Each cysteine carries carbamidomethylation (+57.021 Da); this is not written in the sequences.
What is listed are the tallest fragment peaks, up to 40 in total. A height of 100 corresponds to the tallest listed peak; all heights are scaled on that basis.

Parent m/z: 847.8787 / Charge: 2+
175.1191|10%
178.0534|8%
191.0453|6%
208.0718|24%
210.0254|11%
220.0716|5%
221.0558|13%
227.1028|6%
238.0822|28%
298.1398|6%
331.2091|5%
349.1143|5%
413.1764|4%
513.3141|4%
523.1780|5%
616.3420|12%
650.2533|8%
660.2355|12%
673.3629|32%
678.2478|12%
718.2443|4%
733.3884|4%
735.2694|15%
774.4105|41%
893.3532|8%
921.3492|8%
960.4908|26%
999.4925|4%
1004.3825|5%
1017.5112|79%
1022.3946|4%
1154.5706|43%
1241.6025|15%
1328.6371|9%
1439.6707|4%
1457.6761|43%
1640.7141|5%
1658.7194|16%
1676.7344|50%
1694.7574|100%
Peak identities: -
Sequence: not identified

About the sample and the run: Species: Homo sapiens. Recorded for this sample: material: eccrine sweat; clinical group: healthy. Digestion protease: trypsin. Spectra from Q Exactive Plus. Charge deconvolution was applied to those fragments whose charge was readable.